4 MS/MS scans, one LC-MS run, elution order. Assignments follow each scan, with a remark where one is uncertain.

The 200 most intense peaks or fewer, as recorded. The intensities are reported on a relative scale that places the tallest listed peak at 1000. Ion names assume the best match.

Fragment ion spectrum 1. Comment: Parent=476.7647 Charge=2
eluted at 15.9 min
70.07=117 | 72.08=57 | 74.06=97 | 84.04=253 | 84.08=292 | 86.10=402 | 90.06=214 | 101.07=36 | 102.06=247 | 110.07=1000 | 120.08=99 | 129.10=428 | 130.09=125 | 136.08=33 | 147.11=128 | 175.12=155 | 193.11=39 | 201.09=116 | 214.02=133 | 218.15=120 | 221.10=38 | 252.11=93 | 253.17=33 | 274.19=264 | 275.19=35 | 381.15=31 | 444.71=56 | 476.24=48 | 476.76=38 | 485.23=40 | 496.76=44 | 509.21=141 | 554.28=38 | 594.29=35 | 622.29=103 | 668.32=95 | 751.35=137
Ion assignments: 84.04 = immonium E-H2O; 84.08 = immonium K-NH3; 86.10 = immonium L/I; 101.07 = immonium Q; 102.06 = immonium E; 110.07 = immonium H; 129.10 = y1-H2O; 130.09 = y1-NH3; 147.11 = y1; 218.15 = y2; 252.11 = b2; 381.15 = b3; 476.76 = prec 2+; 509.21 = b4; 622.29 = b5
Candidate peptides:
1) HNEQILAK	very likely, 90%
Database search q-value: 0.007
From protein: Uncharacterized protein (DPMN_106335, A0A9D4K4S5)
Protein's organism: Dreissena polymorpha

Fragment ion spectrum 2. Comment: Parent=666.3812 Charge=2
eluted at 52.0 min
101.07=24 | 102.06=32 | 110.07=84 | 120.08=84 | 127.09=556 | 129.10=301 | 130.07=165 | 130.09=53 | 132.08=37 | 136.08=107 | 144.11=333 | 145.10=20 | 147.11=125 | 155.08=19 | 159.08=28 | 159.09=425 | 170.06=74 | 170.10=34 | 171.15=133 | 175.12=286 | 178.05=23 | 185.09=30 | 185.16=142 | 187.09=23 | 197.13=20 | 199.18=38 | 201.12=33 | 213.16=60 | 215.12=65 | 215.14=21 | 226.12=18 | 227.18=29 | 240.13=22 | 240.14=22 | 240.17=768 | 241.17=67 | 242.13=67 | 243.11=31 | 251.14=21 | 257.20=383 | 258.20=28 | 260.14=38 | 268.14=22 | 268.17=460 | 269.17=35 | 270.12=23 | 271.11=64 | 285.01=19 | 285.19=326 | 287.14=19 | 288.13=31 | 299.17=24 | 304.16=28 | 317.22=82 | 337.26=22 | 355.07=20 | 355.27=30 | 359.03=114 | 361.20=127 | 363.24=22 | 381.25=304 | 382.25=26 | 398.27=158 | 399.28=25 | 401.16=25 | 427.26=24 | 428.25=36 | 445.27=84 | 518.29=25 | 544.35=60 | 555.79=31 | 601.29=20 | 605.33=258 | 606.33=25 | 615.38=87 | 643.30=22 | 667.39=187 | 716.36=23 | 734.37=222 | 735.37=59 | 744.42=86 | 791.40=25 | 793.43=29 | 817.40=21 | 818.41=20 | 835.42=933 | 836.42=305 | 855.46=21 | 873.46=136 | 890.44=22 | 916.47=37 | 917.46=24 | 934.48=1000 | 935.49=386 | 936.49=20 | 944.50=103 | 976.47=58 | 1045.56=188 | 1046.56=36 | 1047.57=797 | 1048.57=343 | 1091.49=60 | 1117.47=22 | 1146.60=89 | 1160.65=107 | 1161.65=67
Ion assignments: no assignments
Candidate peptides: no peptide assigned
Seems to contain ions of: WTTAEEAVQGIK (2+), giving 147.11 = y1; 288.13 = b2; 317.22 = y3; 445.27 = y4; 544.35 = y5; 615.38 = y6; 744.42 = y7; 873.46 = y8; 944.50 = y9; 1045.56 = y10; 1146.60 = y11

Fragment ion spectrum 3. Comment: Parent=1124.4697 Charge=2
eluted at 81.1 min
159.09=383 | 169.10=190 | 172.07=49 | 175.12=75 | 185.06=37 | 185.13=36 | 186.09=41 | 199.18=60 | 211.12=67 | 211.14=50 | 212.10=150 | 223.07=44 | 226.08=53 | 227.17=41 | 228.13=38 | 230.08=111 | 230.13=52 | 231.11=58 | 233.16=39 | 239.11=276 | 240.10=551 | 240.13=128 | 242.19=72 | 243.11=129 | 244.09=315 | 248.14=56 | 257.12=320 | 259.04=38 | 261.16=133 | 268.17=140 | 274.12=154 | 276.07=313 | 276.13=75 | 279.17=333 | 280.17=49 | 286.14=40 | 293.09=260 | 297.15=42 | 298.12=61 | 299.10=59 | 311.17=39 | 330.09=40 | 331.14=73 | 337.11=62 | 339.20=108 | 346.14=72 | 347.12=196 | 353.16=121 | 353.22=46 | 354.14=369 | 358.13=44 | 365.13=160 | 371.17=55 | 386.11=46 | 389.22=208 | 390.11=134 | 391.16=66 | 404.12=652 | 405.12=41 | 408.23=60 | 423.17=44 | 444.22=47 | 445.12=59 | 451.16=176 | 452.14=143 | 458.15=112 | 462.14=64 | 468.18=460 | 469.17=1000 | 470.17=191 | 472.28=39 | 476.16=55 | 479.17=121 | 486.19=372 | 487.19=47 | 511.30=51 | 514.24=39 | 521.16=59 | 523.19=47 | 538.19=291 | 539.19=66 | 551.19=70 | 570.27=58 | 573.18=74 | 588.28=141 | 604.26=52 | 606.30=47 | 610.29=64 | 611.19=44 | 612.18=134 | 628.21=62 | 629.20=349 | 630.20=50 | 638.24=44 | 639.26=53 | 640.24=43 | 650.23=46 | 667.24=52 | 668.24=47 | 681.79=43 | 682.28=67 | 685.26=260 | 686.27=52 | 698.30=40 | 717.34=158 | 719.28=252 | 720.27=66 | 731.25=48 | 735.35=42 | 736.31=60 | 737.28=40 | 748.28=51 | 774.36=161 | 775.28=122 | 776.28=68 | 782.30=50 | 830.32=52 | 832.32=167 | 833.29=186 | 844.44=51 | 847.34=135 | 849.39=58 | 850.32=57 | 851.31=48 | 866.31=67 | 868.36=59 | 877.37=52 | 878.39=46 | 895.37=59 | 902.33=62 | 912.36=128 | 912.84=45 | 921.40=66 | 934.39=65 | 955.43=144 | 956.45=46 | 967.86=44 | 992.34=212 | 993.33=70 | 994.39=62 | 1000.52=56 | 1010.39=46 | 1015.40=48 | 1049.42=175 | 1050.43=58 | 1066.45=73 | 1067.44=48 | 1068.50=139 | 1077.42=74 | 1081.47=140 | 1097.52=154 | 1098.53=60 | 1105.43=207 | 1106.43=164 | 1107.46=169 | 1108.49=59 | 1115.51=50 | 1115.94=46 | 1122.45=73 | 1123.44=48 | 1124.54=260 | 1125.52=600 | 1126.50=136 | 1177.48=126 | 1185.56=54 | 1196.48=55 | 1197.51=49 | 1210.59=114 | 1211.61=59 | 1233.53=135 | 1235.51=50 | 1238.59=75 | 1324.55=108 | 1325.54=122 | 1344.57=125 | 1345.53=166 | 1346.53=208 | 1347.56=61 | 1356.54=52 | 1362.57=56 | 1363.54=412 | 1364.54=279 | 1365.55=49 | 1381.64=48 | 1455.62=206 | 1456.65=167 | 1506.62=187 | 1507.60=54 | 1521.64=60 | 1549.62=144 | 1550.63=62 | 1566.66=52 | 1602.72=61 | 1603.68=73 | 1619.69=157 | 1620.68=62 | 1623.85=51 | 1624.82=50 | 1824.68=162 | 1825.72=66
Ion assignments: 159.09 = immonium W; 230.08 = internal-ND; 239.11 = b2-H2O; 240.10 = b2-NH3; 242.19 = internal-LK; 243.11 = internal-QN; 244.09 = internal-DQ; 248.14 = internal-QF-CO; 257.12 = b2; 261.16 = y2-H2O; 274.12 = internal-C[Carbamidomethyl]L; 276.07 = internal-DC[Carbamidomethyl]; 276.13 = internal-QF; 279.17 = y2; 280.17 = y2 M+1; 331.14 = internal-GC[Carbamidomethyl]L; 347.12 = internal-WC[Carbamidomethyl]; 353.16 = b3-H2O; 354.14 = b3-NH3; 358.13 = internal-QND; 365.13 = internal-C[Carbamidomethyl]FG; 371.17 = b3; 389.22 = y3-H2O; 390.11 = internal-NDC[Carbamidomethyl]; 391.16 = internal-DQF; 404.12 = internal-C[Carbamidomethyl]DQ; 444.22 = internal-KEW; 462.14 = internal-WC[Carbamidomethyl]D; 468.18 = b4-H2O; 469.17 = b4-NH3; 470.17 = b4-NH3 M+1; 486.19 = b4; 487.19 = b4 M+1; 604.26 = internal-KEWC[Carbamidomethyl]; 628.21 = b5-H2O; 629.20 = b5-NH3; 681.79 = b11-H2O 2+; 682.28 = y5; 775.28 = b6-H2O; 776.28 = b6-H2O M+1; 833.29 = b7-NH3; 850.32 = b7; 868.36 = y6; 912.36 = b14-H2O 2+; 912.84 = b14-NH3 2+; 992.34 = b8-H2O; 993.33 = b8-NH3; 1105.43 = b9-H2O; 1106.43 = b9-H2O M+1; 1108.49 = y8-NH3; 1115.94 = prec-NH3 2+; 1233.53 = b10-H2O; 1238.59 = y9; 1362.57 = b11-H2O; 1363.54 = b11-NH3; 1364.54 = b11-NH3 M+1; 1455.62 = y11; 1549.62 = b12-NH3; 1550.63 = b12-NH3 M+1; 1566.66 = b12; 1602.72 = y12; 1824.68 = b14-NH3
Candidate peptides:
1) QQNDC[Carbamidomethyl]FGC[Carbamidomethyl]LKEWC[Carbamidomethyl]DQFL	very likely, 90%
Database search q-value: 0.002
From protein: Barrier-to-autointegration factor 1 (DPMN_093332, A0A9D4L591)
Protein's organism: Dreissena polymorpha

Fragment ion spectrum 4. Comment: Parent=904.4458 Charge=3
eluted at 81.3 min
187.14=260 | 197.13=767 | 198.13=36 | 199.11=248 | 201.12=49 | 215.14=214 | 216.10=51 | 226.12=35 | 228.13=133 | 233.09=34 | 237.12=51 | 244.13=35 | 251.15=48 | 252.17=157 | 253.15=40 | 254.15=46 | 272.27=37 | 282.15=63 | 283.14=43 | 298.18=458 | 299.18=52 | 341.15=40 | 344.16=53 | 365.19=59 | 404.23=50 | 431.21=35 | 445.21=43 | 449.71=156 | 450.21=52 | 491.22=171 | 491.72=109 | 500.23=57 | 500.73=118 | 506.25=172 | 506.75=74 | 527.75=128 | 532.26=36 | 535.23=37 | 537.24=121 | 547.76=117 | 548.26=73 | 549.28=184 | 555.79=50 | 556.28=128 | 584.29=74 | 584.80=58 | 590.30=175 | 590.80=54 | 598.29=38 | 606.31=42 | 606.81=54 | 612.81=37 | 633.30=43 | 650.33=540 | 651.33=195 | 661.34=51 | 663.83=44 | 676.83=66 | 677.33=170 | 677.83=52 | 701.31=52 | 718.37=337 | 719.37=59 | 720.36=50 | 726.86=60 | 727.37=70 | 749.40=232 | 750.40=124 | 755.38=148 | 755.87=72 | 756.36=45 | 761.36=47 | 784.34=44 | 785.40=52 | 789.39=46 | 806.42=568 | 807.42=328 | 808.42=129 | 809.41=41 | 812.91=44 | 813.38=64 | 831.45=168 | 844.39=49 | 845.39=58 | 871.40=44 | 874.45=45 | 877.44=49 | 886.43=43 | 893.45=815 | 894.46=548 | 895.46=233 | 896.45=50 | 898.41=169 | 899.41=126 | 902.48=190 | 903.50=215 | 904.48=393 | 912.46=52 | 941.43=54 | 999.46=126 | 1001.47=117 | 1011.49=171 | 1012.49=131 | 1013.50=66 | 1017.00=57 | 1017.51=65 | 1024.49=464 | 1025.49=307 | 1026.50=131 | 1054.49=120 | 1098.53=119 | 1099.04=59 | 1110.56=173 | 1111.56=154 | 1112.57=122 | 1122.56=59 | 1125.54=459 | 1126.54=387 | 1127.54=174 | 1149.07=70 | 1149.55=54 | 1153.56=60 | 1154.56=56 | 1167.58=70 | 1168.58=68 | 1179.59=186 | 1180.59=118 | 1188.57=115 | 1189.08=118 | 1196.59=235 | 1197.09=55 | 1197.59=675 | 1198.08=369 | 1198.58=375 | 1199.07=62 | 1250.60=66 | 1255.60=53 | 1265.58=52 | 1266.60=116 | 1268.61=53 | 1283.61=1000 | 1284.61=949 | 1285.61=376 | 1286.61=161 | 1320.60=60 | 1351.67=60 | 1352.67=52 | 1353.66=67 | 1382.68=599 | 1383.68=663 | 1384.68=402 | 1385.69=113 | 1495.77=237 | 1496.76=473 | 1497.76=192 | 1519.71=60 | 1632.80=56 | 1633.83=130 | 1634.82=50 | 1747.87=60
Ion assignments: no assignments
Candidate peptides: unknown
Seems to contain ions of: LTTPTYGDLNHLVSATMSGVTTC[Carbamidomethyl]LR (3+), giving 215.14 = b2; 549.28 = y4; 650.33 = y5; 749.40 = y6; 806.42 = y7; 893.45 = y8; 1024.49 = y9; 1125.54 = y10; 1283.61 = y12; 1382.68 = y13; 1495.77 = y14

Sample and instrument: Organism: Dreissena polymorpha. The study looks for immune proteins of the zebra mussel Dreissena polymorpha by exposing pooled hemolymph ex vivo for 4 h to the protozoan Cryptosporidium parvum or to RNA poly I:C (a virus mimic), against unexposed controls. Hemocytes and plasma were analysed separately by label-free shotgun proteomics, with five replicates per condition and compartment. Hemolymph centrifuged into hemocytes (Tri-reagent extraction) and plasma (acetone precipitation); short SDS-PAGE migration, single band, trypsin digestion; nanoLC C18 90 min gradient, Q Exactive HF data-dependent Top20, spectral counting. Digested with trypsin. The mass spectrometer was Q Exactive HF.